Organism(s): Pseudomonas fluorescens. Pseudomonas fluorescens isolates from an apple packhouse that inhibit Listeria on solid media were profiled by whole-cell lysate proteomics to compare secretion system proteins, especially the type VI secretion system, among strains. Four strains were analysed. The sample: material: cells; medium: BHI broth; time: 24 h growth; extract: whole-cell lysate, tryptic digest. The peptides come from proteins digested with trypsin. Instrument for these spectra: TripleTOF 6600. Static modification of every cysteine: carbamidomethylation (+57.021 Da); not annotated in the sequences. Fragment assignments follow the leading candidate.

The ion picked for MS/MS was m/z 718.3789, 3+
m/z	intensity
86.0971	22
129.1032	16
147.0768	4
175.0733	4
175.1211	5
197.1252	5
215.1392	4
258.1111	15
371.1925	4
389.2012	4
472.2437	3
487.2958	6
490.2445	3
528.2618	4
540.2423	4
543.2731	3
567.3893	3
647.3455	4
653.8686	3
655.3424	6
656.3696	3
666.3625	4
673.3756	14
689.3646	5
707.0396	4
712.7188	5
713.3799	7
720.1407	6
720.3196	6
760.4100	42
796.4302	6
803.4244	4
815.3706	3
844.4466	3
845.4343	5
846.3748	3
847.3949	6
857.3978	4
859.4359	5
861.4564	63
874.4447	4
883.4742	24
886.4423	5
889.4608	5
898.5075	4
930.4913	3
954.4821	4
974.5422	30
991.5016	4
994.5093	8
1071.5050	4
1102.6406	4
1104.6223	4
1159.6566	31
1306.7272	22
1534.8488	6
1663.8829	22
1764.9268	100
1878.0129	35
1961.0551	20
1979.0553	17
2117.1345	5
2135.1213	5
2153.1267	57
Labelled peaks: 175.1211 [y1+ +R] | 487.2958 [y4+ +QIA] | 673.3756 [y5+ +W] | 760.4100 [y6+ +S] | 861.4564 [y7+ +T] | 974.5422 [y8+ +L] | 1102.6406 [y9+ +K] | 1159.6566 [y10+ +G] | 1306.7272 [y11+ +F] | 653.8686 [y11++] | 1534.8488 [y13+ +DI] | 1663.8829 [y14+ +E] | 1764.9268 [y15+ +T] | 1878.0129 [y16+ +L] | 1979.0553 [y17+ +T] | 689.3646 [y18+++ +S] | 175.0733 [b2+ +SS] | 389.2012 [b4+ +TL] | 490.2445 [b5+ +T] | 847.3949 [b8+ +EDI] | 954.4821 [b17++] | 844.4466 [y7-NH3+] | 874.4447 [y15-NH3++] | 930.4913 [y16-H2O++] | 1961.0551 [y17-H2O+] | 258.1111 [b3-H2O+] | 371.1925 [b4-H2O+] | 472.2437 [b5-H2O+] | 147.0768 [a2+] | 2153.1267 [p+] | 215.1392 [TL internal] | 86.0971 [L/I immonium]
Peptide: SSTLTEDIFGKLTSWQIAR
Reliability: near certain, 99%
Also possible: nothing close
PTMs: none
Molecular formula: C96H153N25O31
Error: -0.7 ppm
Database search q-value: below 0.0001
Protein match: Acetyl-coenzyme A carboxylase carboxyl transferase subunit alpha (accA, C3K6H2)
Protein's organism: Pseudomonas fluorescens
Residues the ladder does not order: D7-I8, Q16-I17